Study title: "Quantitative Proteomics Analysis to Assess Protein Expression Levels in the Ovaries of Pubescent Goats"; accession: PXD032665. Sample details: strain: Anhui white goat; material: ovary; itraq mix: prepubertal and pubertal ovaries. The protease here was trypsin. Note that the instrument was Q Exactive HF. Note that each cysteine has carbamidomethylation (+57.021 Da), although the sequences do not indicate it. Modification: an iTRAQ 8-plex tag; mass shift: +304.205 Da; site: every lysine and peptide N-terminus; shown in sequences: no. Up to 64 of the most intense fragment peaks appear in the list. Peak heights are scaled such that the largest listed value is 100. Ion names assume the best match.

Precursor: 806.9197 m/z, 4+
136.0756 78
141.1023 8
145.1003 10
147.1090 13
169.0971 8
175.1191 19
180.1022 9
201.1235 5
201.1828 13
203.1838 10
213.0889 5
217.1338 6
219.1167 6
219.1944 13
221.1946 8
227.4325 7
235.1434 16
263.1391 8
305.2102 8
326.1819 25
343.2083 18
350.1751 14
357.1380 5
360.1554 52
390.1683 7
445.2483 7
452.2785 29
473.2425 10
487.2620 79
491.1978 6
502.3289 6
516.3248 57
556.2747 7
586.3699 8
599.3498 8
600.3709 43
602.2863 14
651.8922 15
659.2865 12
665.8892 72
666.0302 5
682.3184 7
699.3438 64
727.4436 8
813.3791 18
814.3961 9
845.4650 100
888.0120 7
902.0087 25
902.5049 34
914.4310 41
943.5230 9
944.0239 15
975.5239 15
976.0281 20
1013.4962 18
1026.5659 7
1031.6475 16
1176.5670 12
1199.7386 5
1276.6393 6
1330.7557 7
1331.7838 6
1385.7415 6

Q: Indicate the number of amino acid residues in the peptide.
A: Peptide length = 23 residues.

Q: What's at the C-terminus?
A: R, arginine.

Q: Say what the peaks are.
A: 136.0756 (immonium Y), 141.1023 (int. PA-CO), 169.0971 (int. PA), 175.1191 (y1), 201.1235 (int. VT), 235.1434 (int. VY-CO), 263.1391 (int. VY), 305.2102 (whole tag), 326.1819 (y3-NH3), 343.2083 (y3), 350.1751 (y7 2+), 357.1380 (int. PDGS), 360.1554 (int. PFD), 452.2785 (b1), 487.2620 (y5), 491.1978 (int. MPFD), 516.3248 (b3 2+), 599.3498 (b2), 600.3709 (b5 2+), 602.2863 (y6), 659.2865 (int. PAMPFD), 665.8892 (b6 2+), 682.3184 (y7-NH3), 699.3438 (y7), 813.3791 (y8), 845.4650 (b9 2+), 902.0087 (b10 2+), 902.5049 (b10 2+ iso1), 914.4310 (y9), 975.5239 (b11 2+), 976.0281 (b11 2+ iso1), 1013.4962 (y10), 1031.6475 (b3), 1176.5670 (y11), 1199.7386 (b5), 1330.7557 (b6)

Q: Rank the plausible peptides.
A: FFKPAMPFDLM(+15.99)VYVTNPDGSPAR [almost certain, 99%]

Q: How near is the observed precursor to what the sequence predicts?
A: From the calculated m/z, 806.9238, an error of -5.0 ppm follows.

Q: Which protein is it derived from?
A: Complement C3 (C3, Q2UVX4, Bos taurus), residues 362 to 384; number of other genes with the same peptide: 11.

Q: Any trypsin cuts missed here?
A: None present.

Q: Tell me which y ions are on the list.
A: y1, y3, y5, y6, y7, y8, y9, y10 and y11.